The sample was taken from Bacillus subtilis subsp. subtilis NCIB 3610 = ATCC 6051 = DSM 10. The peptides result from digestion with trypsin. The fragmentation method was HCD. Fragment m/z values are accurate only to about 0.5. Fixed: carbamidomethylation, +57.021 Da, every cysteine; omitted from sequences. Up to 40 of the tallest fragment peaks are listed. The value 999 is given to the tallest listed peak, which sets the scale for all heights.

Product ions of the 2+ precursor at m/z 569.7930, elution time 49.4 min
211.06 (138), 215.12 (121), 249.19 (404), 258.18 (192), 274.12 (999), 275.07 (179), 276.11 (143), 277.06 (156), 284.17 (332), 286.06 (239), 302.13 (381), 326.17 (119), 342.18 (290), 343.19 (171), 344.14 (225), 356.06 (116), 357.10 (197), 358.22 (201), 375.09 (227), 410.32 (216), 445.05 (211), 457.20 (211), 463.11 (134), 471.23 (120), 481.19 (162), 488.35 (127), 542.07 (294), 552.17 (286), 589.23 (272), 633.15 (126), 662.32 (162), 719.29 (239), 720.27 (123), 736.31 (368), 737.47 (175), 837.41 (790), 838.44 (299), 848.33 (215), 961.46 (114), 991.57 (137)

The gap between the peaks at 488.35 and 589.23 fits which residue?
A residue mass of 101.05, that of threonine (T), matches the observed gap of 100.88.

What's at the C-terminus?
K, lysine.

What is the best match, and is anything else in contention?
DWTFTLVEK
Estimated confidence: almost certain
Alternatives: nothing close

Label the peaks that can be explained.
274.12 [a2] | 276.11 [y2] | 302.13 [b2] | 357.10 [y3-H2O] | 375.09 [y3 or a3] | 471.23 [y4-NH3] | 488.35 [y4] | 589.23 [y5] | 633.15 [b5-H2O] | 719.29 [y6-NH3] | 720.27 [y6-NH3 isotope] | 736.31 [y6] | 737.47 [y6 isotope] | 837.41 [y7] | 838.44 [y7 isotope]

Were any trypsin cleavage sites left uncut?
No, none.

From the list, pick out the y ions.
y2, y4, y5, y6 and y7.